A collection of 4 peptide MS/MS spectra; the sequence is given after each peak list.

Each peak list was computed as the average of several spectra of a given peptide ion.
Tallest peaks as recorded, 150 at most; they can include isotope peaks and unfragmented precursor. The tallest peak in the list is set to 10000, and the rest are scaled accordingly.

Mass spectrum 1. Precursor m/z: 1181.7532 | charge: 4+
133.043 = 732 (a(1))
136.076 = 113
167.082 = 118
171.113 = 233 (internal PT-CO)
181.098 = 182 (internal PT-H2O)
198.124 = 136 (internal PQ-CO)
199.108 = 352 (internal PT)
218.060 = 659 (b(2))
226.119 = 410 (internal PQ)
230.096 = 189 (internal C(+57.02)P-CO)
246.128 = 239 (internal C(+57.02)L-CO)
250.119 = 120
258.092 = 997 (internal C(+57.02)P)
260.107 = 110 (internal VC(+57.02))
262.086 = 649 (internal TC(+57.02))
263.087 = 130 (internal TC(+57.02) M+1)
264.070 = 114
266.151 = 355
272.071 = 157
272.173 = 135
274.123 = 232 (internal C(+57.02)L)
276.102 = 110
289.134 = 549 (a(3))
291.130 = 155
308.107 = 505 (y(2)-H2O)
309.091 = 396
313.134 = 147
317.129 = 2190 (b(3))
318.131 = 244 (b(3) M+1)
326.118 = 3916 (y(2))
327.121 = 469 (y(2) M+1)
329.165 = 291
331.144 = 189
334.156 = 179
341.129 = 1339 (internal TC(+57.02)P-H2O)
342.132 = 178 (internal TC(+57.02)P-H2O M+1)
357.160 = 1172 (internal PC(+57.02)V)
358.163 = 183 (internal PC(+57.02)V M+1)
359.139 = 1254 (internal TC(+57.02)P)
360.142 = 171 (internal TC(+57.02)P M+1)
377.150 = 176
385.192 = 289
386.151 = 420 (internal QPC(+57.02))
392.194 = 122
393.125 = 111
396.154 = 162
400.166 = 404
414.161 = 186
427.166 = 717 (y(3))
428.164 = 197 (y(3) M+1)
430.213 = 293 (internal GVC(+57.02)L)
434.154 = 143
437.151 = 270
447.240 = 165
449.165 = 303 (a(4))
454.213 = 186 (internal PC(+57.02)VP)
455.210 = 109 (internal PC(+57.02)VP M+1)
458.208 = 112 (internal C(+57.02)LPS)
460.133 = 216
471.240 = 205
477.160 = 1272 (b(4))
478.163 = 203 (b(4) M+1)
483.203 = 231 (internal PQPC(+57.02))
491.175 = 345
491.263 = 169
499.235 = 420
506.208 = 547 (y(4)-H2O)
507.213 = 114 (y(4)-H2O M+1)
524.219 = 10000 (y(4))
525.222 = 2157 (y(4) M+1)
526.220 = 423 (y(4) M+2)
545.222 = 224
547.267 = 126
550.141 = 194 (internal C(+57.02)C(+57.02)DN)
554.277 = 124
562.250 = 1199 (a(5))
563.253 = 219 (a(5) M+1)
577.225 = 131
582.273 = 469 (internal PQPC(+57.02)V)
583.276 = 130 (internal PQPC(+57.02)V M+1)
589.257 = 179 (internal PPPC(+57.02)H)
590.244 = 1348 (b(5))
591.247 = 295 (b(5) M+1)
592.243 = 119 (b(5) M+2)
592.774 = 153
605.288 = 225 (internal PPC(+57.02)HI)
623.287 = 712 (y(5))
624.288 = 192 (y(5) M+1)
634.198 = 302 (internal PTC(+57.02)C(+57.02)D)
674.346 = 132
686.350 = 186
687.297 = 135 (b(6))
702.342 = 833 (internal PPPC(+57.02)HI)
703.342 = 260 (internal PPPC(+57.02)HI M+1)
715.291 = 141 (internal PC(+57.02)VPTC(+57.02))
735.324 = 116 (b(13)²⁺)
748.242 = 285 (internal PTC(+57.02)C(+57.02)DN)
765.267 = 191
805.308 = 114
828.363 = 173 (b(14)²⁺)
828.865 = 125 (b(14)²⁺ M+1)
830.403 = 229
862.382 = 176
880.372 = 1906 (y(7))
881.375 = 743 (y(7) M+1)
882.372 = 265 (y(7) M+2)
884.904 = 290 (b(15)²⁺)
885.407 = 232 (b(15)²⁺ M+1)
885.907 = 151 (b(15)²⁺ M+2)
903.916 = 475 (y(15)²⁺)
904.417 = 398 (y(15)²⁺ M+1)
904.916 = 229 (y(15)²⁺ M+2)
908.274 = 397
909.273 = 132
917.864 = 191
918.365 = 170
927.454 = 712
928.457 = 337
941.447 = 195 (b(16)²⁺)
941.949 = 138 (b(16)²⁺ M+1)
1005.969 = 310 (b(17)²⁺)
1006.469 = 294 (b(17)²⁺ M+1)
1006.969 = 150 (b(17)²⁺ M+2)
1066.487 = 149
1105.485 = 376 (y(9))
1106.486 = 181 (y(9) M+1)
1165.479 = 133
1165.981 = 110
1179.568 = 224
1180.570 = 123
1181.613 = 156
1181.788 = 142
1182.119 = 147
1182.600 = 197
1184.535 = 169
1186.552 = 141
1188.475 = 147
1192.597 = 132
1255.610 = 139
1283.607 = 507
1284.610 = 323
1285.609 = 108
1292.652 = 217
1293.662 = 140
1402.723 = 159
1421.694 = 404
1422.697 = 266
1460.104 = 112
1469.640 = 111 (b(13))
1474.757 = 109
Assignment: C(+57.02)GVC(+57.02)LPSTC(+57.02)PHTVWLLEPTC(+57.02)C(+57.02)DNC(+57.02)PPPC(+57.02)HIPQPC(+57.02)VPTC(+57.02)F, 90%
Theoretical neutral mass: 4722.9836 Da | Backbone bonds with an ion: 17 of 38 | Protein match: Keratin-associated protein 3-3 (KRTAP3-3, Q9BYR6) | Position in protein: 28-66

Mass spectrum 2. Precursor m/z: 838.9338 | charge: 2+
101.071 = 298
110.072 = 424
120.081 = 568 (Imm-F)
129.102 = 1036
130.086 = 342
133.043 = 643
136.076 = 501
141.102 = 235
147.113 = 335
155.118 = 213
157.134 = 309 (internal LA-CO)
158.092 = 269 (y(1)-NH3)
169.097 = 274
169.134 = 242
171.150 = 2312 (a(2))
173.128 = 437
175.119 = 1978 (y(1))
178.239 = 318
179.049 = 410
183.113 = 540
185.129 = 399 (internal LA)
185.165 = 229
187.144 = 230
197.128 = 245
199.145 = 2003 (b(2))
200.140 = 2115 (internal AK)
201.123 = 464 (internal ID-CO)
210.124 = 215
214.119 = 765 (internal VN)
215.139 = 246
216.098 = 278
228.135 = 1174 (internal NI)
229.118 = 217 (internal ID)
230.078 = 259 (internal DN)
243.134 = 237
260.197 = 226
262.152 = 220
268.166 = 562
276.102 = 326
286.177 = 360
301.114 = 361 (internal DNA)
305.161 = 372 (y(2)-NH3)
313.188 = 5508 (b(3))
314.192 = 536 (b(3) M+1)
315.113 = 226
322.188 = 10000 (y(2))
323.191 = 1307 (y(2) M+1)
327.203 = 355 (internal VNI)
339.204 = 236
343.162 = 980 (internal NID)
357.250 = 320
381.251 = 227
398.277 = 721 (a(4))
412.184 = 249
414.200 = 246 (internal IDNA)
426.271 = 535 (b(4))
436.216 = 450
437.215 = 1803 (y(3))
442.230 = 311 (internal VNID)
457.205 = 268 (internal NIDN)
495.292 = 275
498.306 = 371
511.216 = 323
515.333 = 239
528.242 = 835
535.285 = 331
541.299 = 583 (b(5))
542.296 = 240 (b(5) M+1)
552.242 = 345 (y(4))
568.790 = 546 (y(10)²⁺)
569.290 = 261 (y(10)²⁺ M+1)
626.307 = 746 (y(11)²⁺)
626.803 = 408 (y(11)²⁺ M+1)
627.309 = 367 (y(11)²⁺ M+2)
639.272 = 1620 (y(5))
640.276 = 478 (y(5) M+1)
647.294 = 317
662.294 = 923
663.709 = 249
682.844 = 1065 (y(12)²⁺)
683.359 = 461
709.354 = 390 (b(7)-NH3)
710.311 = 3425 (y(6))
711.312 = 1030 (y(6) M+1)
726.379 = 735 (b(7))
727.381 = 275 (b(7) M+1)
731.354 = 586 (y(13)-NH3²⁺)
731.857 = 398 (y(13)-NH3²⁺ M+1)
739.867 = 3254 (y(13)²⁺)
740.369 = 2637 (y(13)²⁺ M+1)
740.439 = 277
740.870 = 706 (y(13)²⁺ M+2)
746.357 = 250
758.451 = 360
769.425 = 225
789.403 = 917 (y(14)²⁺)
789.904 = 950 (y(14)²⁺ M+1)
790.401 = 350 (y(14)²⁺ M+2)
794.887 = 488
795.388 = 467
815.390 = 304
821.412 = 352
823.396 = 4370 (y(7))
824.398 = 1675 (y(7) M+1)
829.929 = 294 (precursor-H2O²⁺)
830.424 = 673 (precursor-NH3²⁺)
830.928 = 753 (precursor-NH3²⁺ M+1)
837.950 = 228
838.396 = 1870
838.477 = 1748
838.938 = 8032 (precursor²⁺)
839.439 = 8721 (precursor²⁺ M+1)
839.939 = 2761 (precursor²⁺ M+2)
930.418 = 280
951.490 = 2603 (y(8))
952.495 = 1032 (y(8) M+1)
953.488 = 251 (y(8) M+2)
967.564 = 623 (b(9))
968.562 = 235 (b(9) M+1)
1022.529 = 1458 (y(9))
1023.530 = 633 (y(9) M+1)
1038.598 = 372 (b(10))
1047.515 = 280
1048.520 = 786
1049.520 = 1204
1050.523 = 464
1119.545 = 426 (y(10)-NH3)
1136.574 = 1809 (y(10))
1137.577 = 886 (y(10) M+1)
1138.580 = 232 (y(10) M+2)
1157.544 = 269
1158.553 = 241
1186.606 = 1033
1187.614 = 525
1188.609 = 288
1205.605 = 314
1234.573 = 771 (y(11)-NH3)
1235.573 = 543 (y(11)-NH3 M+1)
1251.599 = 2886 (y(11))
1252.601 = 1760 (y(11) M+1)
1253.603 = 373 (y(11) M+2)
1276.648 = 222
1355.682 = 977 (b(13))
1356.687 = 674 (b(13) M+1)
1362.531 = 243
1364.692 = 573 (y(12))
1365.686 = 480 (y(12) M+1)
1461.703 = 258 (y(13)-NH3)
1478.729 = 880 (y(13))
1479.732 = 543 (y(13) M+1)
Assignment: VVNIDNAKLASDDFR, 99%
Theoretical neutral mass: 1675.8529 Da | Backbone bonds with an ion: 14 of 14 | Protein match: Keratin, type I cuticular Ha4 (KRT34, O76011) | Position in protein: 128-142

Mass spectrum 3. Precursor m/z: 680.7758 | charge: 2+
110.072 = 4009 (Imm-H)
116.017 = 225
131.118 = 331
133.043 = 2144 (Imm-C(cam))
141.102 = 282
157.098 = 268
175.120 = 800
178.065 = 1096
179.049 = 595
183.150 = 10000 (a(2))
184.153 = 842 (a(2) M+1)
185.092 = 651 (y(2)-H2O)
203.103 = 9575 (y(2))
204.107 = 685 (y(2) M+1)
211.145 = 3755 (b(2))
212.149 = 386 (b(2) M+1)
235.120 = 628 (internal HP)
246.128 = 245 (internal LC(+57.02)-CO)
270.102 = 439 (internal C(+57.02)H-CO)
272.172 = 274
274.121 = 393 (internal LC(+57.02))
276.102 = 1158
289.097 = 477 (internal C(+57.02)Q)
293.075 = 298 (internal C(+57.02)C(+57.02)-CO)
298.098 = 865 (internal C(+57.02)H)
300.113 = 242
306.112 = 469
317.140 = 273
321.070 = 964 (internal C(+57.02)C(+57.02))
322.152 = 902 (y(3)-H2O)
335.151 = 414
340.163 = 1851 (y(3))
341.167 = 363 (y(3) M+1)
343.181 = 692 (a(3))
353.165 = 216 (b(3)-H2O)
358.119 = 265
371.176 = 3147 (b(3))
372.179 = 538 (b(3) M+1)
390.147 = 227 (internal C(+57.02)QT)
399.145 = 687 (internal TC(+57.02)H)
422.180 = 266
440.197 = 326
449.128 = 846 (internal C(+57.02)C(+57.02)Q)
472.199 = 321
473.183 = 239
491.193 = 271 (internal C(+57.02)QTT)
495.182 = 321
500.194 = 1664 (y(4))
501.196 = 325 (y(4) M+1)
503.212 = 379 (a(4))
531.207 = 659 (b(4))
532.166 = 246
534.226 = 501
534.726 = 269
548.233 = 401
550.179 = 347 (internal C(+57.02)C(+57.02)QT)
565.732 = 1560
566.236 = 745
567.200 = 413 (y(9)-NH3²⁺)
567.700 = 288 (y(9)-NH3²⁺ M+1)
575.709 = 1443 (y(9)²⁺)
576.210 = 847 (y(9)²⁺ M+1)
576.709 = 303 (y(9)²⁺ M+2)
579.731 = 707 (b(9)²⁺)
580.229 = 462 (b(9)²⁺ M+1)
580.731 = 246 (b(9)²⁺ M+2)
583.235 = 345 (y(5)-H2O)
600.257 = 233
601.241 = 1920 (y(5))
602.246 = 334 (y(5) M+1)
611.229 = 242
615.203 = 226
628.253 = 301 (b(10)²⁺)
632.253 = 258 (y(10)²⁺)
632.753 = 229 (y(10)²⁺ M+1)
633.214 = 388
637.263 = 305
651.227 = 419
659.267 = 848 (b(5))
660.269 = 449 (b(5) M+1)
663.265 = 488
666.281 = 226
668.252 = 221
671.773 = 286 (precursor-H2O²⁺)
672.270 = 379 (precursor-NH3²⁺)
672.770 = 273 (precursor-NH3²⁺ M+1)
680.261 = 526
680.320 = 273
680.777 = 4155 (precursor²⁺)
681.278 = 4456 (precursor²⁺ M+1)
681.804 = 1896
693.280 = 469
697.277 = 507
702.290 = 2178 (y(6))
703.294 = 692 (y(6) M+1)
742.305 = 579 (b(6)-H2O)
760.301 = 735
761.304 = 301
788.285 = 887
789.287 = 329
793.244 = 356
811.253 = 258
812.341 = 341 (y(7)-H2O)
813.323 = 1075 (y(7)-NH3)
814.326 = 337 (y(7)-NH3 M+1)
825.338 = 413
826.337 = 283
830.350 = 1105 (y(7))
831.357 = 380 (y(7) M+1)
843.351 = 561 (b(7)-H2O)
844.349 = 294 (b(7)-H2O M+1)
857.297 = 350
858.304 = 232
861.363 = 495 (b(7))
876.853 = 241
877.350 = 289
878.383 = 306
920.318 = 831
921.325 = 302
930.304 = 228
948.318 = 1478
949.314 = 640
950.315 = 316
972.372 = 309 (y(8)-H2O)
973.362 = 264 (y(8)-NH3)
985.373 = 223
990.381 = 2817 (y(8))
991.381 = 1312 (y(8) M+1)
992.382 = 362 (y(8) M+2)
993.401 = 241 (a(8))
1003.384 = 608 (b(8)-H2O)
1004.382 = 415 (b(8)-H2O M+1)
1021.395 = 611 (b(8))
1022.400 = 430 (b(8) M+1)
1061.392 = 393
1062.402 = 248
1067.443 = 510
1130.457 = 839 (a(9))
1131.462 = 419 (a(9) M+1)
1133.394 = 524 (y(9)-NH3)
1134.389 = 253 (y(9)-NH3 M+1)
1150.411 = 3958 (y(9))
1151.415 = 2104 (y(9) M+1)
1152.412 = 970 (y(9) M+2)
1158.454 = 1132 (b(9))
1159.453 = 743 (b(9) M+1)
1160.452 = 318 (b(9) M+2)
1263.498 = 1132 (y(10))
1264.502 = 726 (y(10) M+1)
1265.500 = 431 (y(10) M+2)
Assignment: PLC(+57.02)C(+57.02)QTTC(+57.02)HPS, 99%
Theoretical neutral mass: 1359.5370 Da | Backbone bonds with an ion: 10 of 10 | Protein match: Keratin-associated protein 4-1 (KRTAP4-1, Q9BYQ7) | Position in protein: 86-96

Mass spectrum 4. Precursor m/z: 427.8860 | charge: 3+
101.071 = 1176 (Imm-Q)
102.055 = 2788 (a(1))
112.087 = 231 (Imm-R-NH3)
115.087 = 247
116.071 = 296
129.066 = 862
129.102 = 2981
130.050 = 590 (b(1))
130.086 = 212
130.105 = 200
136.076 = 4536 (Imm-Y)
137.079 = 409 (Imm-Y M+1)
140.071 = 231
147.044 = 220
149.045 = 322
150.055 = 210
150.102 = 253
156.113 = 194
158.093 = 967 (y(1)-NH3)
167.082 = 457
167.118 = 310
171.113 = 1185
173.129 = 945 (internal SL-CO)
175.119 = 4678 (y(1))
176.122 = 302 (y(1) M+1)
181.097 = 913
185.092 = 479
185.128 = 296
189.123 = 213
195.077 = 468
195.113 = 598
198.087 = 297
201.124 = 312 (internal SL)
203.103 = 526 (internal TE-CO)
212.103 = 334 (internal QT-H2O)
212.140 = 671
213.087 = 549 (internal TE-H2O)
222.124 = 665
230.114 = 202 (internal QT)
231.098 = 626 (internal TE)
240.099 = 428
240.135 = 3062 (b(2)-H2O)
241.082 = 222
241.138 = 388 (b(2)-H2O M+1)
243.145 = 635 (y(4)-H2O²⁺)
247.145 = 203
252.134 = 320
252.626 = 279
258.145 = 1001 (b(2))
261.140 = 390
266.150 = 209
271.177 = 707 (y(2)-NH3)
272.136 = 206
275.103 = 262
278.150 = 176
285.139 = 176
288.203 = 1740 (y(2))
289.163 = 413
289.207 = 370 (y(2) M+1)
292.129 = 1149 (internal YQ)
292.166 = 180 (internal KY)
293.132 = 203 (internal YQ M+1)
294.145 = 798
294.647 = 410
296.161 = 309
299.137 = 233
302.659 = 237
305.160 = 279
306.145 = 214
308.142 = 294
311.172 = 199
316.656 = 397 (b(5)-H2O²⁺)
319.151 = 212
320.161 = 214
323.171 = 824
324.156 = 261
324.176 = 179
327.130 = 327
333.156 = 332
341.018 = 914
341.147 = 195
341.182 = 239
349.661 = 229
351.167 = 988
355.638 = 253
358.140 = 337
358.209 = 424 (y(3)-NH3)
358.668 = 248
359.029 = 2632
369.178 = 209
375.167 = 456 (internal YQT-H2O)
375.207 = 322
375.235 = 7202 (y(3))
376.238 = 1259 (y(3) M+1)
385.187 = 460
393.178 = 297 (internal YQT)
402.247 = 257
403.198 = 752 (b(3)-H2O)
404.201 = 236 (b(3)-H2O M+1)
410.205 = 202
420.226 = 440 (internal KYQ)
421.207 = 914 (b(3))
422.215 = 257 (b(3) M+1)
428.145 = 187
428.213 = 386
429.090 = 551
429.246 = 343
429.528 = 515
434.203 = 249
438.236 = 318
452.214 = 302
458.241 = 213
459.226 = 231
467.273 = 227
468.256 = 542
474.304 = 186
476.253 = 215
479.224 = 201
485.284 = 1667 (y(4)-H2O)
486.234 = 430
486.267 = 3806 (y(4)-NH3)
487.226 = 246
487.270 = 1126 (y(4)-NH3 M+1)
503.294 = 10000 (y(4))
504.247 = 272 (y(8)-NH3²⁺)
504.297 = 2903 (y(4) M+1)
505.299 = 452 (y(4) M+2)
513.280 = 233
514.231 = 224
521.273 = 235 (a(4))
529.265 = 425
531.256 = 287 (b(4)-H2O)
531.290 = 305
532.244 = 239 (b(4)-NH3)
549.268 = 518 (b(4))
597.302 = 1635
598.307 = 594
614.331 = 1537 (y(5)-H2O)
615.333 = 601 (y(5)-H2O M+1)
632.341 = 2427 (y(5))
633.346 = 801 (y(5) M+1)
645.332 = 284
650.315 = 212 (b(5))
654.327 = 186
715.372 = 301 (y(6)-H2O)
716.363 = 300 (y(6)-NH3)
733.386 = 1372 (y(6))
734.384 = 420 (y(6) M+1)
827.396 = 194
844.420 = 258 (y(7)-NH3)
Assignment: (+42.01)-SKYQTEQSLR, 99%
Theoretical neutral mass: 1280.6361 Da | Backbone bonds with an ion: 9 of 9 | Protein match: Keratin, type I cuticular Ha4 (KRT34, O76011) | Position in protein: 143-152

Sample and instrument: This one is from Homo sapiens. The peptide ions were fragmented by HCD.